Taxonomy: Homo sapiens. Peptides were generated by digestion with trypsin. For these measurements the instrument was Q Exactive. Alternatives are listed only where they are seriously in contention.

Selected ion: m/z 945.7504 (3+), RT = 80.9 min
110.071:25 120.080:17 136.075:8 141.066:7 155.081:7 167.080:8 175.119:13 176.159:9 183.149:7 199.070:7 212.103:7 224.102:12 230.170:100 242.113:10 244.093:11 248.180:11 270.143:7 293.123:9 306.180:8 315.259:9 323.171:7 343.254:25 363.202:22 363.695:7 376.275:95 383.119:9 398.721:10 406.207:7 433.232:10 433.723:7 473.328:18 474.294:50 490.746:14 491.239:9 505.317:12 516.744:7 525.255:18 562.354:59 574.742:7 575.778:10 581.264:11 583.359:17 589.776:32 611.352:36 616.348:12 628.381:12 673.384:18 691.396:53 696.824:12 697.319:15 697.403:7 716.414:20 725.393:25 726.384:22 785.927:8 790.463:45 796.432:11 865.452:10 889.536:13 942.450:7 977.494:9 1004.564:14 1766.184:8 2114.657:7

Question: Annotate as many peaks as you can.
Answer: 110.07 immonium H, 230.17 whole tag, 244.09 internal DQ, 306.18 b3^2+, 315.26 a1, 343.25 b1, 363.20 b4^2+, 376.28 y1, 398.72 b5^2+, 433.23 b6-H3PO4^2+, 474.29 b2, 490.75 b7-H3PO4^2+, 562.35 y2, 583.36 a3, 611.35 b3, 673.38 y3-H2O, 691.40 y3, 697.40 a4, 725.39 b4, 790.46 y4, 796.43 b5, 865.45 b6-H3PO4, 889.54 y5, 1004.56 y6

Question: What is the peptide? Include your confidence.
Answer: (+229.16)-LMHNAS(+79.97)DS(+79.97)EVDQDDVVEWK(+229.16), 0.99

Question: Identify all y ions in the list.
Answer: y1, y2, y3, y4, y5 and y6.

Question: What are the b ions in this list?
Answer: b1, b2, b3, b4 and b5.

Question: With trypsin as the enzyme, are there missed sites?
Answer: No missed cleavages.

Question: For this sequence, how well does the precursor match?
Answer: m/z calculated: 945.7498. Resulting error: +0.6 ppm.